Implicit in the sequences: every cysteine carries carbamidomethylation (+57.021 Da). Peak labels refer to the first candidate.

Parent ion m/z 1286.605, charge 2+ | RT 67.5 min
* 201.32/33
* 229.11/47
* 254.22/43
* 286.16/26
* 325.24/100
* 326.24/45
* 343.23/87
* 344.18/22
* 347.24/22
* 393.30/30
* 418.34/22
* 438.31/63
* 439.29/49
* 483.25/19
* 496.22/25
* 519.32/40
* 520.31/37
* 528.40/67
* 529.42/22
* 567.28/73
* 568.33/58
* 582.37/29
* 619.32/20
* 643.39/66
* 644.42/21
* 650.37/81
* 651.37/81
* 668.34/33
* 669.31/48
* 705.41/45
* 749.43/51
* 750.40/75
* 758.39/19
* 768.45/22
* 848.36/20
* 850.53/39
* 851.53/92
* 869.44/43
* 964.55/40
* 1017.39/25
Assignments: y3 +PVK at 343.23 | y5 +GK at 528.40 | y6 +N(deam) at 643.39 | y7 +D at 758.39 | y9 +MQ at 1017.39 | b2 +EV at 229.11 | b8 at 848.36 | y3-H2O at 325.24 | b5-H2O at 496.22 | a2 at 201.32 | y5 13C at 529.42 | y6 13C at 644.42
Peptide call: EVIDGYGNPATFYQMQDN(deam)GKPVK
Probability: 85%
Could also be: n/a
Molecular formula: C114H170N28O38S
Theoretical neutral mass: 2571.1952 Da
Cleavages seen: 7 of 22
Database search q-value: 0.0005
Neutral mass: 2571.195 Da
Residues whose order the peaks leave open: E1-V2, I3-N8, P9-Q14, M15-Q16, G19-K20, P21-K23

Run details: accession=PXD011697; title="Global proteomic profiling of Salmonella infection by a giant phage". Sample from Salmonella phage SPN3US. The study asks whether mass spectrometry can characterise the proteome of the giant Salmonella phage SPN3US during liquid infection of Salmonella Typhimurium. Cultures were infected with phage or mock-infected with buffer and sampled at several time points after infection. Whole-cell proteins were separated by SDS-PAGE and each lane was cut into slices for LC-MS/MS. Conditions of this sample: material: cells; medium: M9CA medium with glucose. The proteins had been digested by trypsin. The mass spectrometer used for acquisition was Orbitrap Fusion Lumos. The fragment scans are low resolution (about ±0.5 m/z).